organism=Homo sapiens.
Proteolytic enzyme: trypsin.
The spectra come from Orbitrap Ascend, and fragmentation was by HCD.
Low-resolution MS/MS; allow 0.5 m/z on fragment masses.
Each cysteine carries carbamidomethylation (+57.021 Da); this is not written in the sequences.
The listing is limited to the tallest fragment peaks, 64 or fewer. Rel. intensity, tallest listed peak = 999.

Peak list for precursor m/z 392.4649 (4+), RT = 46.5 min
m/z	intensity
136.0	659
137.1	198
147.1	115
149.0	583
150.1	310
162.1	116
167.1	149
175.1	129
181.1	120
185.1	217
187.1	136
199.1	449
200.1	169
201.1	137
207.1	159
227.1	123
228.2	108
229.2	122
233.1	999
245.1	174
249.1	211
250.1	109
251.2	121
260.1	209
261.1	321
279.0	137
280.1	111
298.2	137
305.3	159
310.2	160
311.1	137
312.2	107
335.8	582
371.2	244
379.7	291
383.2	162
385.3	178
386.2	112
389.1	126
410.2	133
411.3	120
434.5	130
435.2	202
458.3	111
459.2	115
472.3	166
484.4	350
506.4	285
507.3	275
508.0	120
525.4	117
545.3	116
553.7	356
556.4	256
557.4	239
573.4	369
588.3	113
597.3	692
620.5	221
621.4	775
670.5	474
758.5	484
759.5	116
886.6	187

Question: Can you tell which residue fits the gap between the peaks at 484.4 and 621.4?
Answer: With a residue mass of 137.1, histidine (H) matches the gap of 137.0.

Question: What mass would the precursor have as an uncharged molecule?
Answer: It is 1565.830 Da, since (m/z − 1.00728) × 4 gives that value.

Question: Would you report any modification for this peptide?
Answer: Yes; a heavy SILAC label on R13.

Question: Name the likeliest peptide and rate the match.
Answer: LLFSGYQHHLSVR[Label:13C(6)15N(4)]
Certainty: 99%
Alternative assignments: none

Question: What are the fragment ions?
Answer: imm. Y 136.0 | y1 185.1 | a2 199.1 | b2 227.1 | y3 371.2 | y6²⁺ 379.7 | y4 484.4 | y8²⁺ 525.4 | y9²⁺ 553.7 | y10²⁺ 597.3 | y5 621.4 | y6 758.5 | y6 13C 759.5 | y7 886.6